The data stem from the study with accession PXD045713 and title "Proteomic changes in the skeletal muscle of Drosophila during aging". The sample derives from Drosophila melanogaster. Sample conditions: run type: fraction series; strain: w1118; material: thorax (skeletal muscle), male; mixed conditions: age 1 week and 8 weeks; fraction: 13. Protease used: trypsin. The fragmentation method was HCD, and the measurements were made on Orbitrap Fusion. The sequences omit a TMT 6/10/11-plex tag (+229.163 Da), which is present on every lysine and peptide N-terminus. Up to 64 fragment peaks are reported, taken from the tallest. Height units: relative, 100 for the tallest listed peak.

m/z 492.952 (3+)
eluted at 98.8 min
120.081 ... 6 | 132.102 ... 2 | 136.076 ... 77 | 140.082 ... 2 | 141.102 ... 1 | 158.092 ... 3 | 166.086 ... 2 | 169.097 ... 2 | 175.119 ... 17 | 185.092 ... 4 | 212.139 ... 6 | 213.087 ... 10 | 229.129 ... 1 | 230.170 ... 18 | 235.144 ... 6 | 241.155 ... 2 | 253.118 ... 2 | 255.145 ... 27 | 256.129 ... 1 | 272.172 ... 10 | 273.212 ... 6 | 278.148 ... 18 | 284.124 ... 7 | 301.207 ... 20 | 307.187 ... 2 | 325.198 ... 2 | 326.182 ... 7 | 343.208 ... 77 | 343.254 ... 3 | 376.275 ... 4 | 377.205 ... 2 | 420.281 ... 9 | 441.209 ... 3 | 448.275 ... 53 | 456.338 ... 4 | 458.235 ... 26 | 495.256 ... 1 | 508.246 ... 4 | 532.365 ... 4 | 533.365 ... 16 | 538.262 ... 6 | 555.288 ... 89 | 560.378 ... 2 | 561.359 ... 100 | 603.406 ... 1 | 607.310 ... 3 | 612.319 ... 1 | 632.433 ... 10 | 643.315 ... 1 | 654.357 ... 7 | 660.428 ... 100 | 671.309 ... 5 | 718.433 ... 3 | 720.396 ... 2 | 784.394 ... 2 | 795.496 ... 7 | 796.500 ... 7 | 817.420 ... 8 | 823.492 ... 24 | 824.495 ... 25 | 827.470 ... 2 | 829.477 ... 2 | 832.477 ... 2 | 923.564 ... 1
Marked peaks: b4 at 660.428, b3 at 561.359, y5 at 555.288, immonium Y at 136.076, y3 at 343.208, b2 at 448.275, y2-NH3 at 255.145, y4 at 458.235, b5 isotope at 824.495, b5 at 823.492, b1 at 301.207, y5 2+ at 278.148, intact tag at 230.170, y1 at 175.119, a3 at 533.365, int(PD) at 213.087, y2 at 272.172, a4 at 632.433, a2 at 420.281, y7 at 817.420, y3-NH3 at 326.182, int(PDA) at 284.124, y6 at 654.357, a5 isotope at 796.500, a5 at 795.496, immonium F at 120.081, a1 at 273.212, y5-NH3 at 538.262, int(PD-CO) at 185.092, y1-NH3 at 158.092, y4-NH3 at 441.209, y3-H2O at 325.198, int(AP) at 169.097, int(AP-CO) at 141.102
Peptide call: AFLVYVPDAPR
Confidence: 0.99
PTMs: only the fixed ones
Matched intensity: 91%
Cleavages seen: 10 of 10
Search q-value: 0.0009
Neutral mass: 1475.834 Da
Stretches of unproven order: none